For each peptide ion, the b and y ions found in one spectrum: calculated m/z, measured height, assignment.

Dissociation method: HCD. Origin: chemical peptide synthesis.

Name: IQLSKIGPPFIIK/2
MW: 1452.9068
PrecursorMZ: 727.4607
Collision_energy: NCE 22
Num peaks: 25
147.113 25 y1
242.150 72 b2
260.197 28 y2
355.234 38 b3
373.281 4 y3
442.266 22 b4
506.831 4 y9 2+
541.324 9 b10 2+
550.347 5 y10 2+
570.361 30 b5
597.866 32 b11 2+
606.889 66 y11 2+
654.408 13 b12 2+
670.919 26 y12 2+
683.445 69 b6
714.455 62 y6
740.466 47 b7
771.476 100 y7
884.560 65 y8
1012.655 14 y9
1081.641 9 b10
1099.687 39 y10
1194.724 20 b11
1212.771 35 y11
1307.809 13 b12

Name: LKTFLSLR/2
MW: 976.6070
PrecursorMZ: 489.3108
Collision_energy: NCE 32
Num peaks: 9
175.119 5 y1
242.186 16 b2
343.234 3 b3
375.235 5 y3
432.769 11 y7 2+
488.319 9 y4
635.388 25 y5
736.435 100 y6
864.530 5 y7

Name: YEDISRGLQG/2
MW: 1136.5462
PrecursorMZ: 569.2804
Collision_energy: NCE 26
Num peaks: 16
204.098 12 y2
293.113 46 b2
365.714 1 y7 2+
408.140 30 b3
467.735 3 b8 2+
521.224 2 b4
530.305 4 y5
531.764 14 b9 2+
608.256 1 b5
617.337 35 y6
730.421 24 y7
764.357 5 b6
821.379 3 b7
845.448 100 y8
934.463 28 b8
974.490 19 y9

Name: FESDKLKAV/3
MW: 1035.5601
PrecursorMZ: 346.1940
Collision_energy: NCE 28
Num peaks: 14
118.086 100 y1
189.123 79 y2
277.118 49 b2
279.702 21 y5 2+
317.218 60 y3
337.216 15 y6 2+
364.150 6 b3
380.732 91 y7 2+
430.302 49 y4
445.253 60 y8 2+
558.397 29 y5
673.424 25 y6
720.356 4 b6
760.456 13 y7

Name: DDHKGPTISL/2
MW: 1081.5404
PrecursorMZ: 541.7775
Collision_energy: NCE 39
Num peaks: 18
110.071 32 immonium H
132.102 53 y1
219.134 100 y2
231.061 4 b2
325.648 3 b6 2+
332.218 2 y3
368.120 42 b3
376.172 7 b7 2+
426.751 2 y8 2+
432.714 3 b8 2+
476.230 3 b9 2+
496.215 22 b4
553.237 16 b5
650.289 2 b6
715.435 3 y7
751.337 10 b7
864.421 5 b8
951.453 1 b9

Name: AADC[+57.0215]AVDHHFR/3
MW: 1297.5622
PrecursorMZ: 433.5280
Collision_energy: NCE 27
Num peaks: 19
143.081 47 b2
175.119 13 y1
230.127 3 y3 2+
258.108 12 b3
298.656 22 y4 2+
322.187 19 y2
356.170 12 y5 2+
405.704 25 y6 2+
418.139 4 b4
441.222 39 y7 2+
459.246 27 y3
521.238 80 y8 2+
578.751 100 y9 2+
596.305 34 y4
614.270 43 y10 2+
711.332 38 y5
810.401 30 y6
881.438 15 y7
1041.468 2 y8

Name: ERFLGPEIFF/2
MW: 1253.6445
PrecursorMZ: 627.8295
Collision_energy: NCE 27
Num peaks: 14
166.086 19 y1
313.155 47 y2
350.692 2 b6 2+
415.214 11 b7 2+
426.239 2 y3
471.756 14 b8 2+
545.290 4 b9 2+
546.303 7 b4
603.325 6 b5
652.334 1 y5
700.378 2 b6
829.420 63 b7
942.504 100 b8
1089.573 23 b9

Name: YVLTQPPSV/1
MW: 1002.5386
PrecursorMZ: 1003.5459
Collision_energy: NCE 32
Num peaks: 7
205.118 2 y2
263.139 13 b2
302.171 16 y3
376.223 4 b3
399.224 100 y4
477.271 2 b4
605.329 1 b5

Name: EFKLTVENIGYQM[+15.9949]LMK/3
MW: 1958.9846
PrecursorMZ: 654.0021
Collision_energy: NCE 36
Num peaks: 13
147.113 33 y1
278.153 23 y2
391.237 22 y3
405.213 3 b3
415.201 4 y6 2+
518.297 18 b4
538.273 20 y4
619.345 5 b5
666.331 31 y5
718.413 6 b6
829.395 27 y6
886.416 100 y7
961.499 28 b8

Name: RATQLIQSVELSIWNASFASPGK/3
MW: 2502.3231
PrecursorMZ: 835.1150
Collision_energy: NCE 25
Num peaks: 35
147.113 10 y1
204.134 8 y2
301.187 71 y3
388.219 37 y4
406.243 4 b7 2+
449.759 4 b8 2+
459.256 10 y5
499.293 8 b9 2+
532.762 10 y10 2+
563.814 45 b10 2+
570.336 8 b5
606.325 10 y6
620.356 18 b11 2+
663.872 14 b12 2+
683.420 12 b6
693.357 18 y7
764.394 20 y8
811.478 14 b7
813.454 18 b14 2+
870.476 4 b15 2+
878.437 41 y9
898.510 6 b8
905.994 29 b16 2+
949.510 4 b17 2+
997.579 18 b9
1064.516 100 y10
1102.079 14 b20 2+
1126.621 22 b10
1177.600 14 y11
1239.706 14 b11
1264.632 22 y12
1326.738 10 b12
1439.822 16 b13
1506.759 6 y14
1625.901 4 b14

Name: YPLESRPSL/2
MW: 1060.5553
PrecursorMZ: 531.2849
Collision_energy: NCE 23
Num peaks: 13
261.123 16 b2
316.187 4 y3
374.207 6 b3
401.227 6 y7 2+
449.753 100 y8 2+
465.738 2 b8 2+
472.288 2 y4
503.250 6 b4
559.320 15 y5
688.362 20 y6
746.383 3 b6
801.446 34 y7
898.499 10 y8

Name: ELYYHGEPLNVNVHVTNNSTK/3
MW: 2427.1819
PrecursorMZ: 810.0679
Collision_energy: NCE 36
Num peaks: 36
147.113 34 y1
225.121 16 y4 2+
243.134 82 b2
248.160 28 y2
282.143 6 y5 2+
335.193 20 y3
406.197 29 b3
449.235 17 y4
450.730 31 y8 2+
557.286 6 y10 2+
563.278 27 y5
606.820 4 y11 2+
608.785 9 b10 2+
658.320 8 b11 2+
663.842 6 y12 2+
664.326 100 y6
706.320 22 b5
763.394 64 y7
768.910 20 y14 2+
833.405 7 b14 2+
861.942 5 y16 2+
892.384 61 b7
900.453 79 y8
930.472 5 y17 2+
933.463 3 b16 2+
989.436 4 b8
999.522 16 y9
1102.520 19 b9
1113.565 23 y10
1212.633 7 y11
1216.563 27 b10
1315.632 6 b11
1326.676 6 y12
1429.675 14 b12
1528.743 7 b13
1536.813 7 y14

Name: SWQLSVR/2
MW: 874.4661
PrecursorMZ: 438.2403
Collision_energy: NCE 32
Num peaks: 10
175.119 20 y1
274.119 27 b2
274.187 4 y2
361.219 19 y3
394.724 1 y6 2+
402.177 4 b3
474.303 41 y4
602.362 100 y5
701.362 1 b6
788.441 1 y6